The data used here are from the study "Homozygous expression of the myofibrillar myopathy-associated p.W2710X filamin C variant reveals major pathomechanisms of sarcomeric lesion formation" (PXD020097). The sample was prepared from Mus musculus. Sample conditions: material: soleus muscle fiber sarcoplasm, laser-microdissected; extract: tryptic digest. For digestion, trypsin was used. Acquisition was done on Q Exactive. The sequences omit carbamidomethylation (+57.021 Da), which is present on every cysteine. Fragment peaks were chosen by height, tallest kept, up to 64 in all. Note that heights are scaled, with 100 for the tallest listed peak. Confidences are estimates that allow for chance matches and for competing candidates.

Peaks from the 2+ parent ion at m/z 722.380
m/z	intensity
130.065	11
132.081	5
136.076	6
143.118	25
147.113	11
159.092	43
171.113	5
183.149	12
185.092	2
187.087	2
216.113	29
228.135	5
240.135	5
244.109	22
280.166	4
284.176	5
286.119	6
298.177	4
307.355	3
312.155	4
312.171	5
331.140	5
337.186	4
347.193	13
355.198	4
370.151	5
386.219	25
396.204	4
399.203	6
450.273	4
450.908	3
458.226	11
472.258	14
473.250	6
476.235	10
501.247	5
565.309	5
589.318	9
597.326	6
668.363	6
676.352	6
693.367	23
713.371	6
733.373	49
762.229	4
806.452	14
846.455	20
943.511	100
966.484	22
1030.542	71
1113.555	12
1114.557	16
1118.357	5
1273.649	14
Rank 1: GIGWSPLGSLEAEK
Posterior probability: 0.99
Other possibilities: none in contention
Modifications: none | Formula: C65H102N16O21 | Calculated monoisotopic mass: 1442.7405 Da | Intensity explained: 73% | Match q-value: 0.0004 | Protein match: Nebulin (Neb, A0A571BF58) | Observed mass: 1442.745 Da
Assigned peaks: 147.113 [y1]; 347.193 [y3]; 476.235 [y4]; 589.318 [y5]; 676.352 [y6]; 733.373 [y7]; 846.455 [y8]; 943.511 [y9]; 472.258 [y9 2+]; 1030.542 [y10]; 1273.649 [y12]; 171.113 [b2]; 228.135 [b3]; 501.247 [b5]; 458.226 [y4-H2O]; 396.204 [b4-H2O]; 693.367 [b7-H2O]; 143.118 [a2]; 473.250 [a5]; 713.371 [p-H2O 2+]; 185.092 [int SP]; 216.113 [int GW-CO]; 244.109 [int GW]; 280.166 [int SPL-H2O]; 298.177 [int SPL]; 331.140 [int GWS]; 355.198 [int SPLG]; 597.326 [int PLGSLE]; 159.092 [imm W]
Apparently also in the isolation window: ESIFCIQYNIR, charge 2, m/z 721.86; its peaks: 565.309 [y4]; 806.452 [y6]; 966.484 [y7]; 1113.555 [y8]